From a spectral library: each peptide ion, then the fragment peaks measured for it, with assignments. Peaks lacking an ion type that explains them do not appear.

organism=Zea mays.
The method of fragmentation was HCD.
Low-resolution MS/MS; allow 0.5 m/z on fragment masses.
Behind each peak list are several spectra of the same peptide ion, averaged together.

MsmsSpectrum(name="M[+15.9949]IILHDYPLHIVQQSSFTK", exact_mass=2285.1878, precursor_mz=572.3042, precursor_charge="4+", masses=np.array([136.09, 147.11, 233.17, 248.22, 261.25, 395.27, 482.37, 556.84, 569.39, 587.72, 600.82, 625.54, 638.44, 676.38, 693.06, 697.44, 739.53, 774.68, 825.47, 826.50, 924.54, 925.51, 1037.67, 1112.63]), heights=np.array([444, 418, 678, 460, 281, 275, 307, 916, 712, 308, 299, 423, 243, 361, 505, 547, 296, 449, 604, 264, 999, 439, 382, 292]), label=["Imm-Y", "y1", "a2", "y2", "b2", "y3", "y4", "b9^2+", "y5", "y10^2+", "y15^3+", "b10^2+", "y16^3+", "y17^3+", "y12^2+", "y6", "b6", "y13^2+", "y7", "y7 isotope", "y8", "y8 isotope", "y9", "b9"])
Estimated probability: 99%

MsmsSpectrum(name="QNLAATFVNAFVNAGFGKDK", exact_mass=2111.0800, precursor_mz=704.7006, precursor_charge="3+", masses=np.array([243.09, 262.03, 339.11, 390.09, 447.11, 448.11, 506.78, 651.19, 652.25, 722.32, 728.25, 836.32, 837.31, 845.39, 935.38, 936.41, 1082.49, 1083.52]), heights=np.array([376, 319, 373, 182, 500, 179, 488, 669, 173, 513, 434, 999, 462, 220, 758, 460, 424, 266]), label=["b2", "y2", "b3-NH3", "y3", "y4", "y4 isotope", "b10-H2O^2+", "y6", "y6 isotope", "y7", "b7-H2O", "y8", "y8 isotope", "b8", "y9", "y9 isotope", "y10", "y10 isotope"])
Estimated probability: 99%

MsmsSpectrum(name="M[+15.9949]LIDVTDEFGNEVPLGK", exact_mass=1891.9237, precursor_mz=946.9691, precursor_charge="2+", masses=np.array([186.18, 374.26, 396.34, 414.37, 489.30, 496.35, 513.40, 560.36, 813.54, 814.53, 1089.63, 1090.60, 1204.67, 1205.68, 1305.76, 1519.81, 1520.84, 1632.88]), heights=np.array([87, 394, 71, 999, 181, 34, 103, 72, 102, 50, 73, 46, 74, 54, 191, 106, 112, 37]), label=["y2-H2O", "b3", "y4-H2O", "y4", "b4", "y5-NH3", "y5", "a5", "y8", "y8 isotope", "y10", "y10 isotope", "y11", "y11 isotope", "y12", "y14", "y14 isotope", "y15"])
Estimated probability: 99%